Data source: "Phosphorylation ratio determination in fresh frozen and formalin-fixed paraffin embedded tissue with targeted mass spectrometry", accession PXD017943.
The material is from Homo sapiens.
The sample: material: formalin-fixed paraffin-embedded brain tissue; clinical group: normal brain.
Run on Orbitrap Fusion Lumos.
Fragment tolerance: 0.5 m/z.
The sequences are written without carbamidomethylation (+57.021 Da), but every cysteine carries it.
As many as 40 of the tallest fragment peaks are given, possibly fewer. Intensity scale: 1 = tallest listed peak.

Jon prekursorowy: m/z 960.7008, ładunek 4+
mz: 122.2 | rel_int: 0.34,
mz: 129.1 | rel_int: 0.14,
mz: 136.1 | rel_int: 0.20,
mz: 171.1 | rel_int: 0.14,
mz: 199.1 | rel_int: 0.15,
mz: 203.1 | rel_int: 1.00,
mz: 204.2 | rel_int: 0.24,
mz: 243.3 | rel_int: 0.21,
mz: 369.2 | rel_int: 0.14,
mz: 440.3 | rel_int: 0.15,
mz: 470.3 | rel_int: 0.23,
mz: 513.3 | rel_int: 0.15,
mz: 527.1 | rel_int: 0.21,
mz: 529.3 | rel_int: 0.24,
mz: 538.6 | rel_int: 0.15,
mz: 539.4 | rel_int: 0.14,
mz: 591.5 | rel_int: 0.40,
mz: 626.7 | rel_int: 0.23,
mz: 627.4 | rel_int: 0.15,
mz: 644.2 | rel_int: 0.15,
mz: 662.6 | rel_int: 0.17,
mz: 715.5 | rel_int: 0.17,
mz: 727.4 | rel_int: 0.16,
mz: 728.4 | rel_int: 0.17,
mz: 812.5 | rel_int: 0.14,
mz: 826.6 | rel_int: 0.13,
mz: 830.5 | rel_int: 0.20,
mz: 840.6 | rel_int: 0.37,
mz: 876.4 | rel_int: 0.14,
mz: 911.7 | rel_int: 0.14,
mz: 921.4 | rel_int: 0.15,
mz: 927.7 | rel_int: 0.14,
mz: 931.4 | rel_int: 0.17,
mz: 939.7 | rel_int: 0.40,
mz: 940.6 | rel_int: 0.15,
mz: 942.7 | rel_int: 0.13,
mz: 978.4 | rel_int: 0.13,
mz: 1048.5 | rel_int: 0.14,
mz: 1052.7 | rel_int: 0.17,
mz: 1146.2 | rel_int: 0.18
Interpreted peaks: -
Candidate peptides: no confident match